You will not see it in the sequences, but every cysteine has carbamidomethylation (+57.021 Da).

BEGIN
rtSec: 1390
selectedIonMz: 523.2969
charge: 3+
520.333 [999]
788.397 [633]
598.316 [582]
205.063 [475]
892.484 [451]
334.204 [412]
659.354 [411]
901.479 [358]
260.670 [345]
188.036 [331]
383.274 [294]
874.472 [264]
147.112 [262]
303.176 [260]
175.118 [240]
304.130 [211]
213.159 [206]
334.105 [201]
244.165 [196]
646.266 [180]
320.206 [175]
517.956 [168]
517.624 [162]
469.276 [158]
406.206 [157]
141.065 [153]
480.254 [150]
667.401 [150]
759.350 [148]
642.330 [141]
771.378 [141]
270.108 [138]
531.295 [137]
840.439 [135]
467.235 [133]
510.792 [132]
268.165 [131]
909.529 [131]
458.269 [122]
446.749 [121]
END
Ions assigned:
175.118 y1+
531.295 y4+
659.354 y5+
788.397 y6+
901.479 y7+
383.274 b3+
520.333 b4+
260.670 b4++
667.401 b5+
334.204 b5++
909.529 b7+
642.330 y5-NH3+
446.749 b7-NH3++
517.624 prec-NH3+++
517.956 prec-NH3+++ isotope
Best hit: RLIHFLEQNNKR (prob. 99%)
PTMs: none; Formula: C69H114N24O18; Precursor error: -3.5 ppm; Cleavages seen: 7 of 11; Source protein: Candidate alpha-glycosyltransferase Glycosyltransferase family 4 (Fjoh_0308, A5FN77); Order taken from the database: R1-I3, N9-K11

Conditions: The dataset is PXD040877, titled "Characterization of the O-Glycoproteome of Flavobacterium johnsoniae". The sample analysed here came from Flavobacterium johnsoniae UW101. Sample details: strain: UW101; material: soluble fraction; extract: SDS-PAGE gel bands, trypsin digest. Digestion of the proteins employed trypsin. Recorded on Orbitrap Fusion Lumos.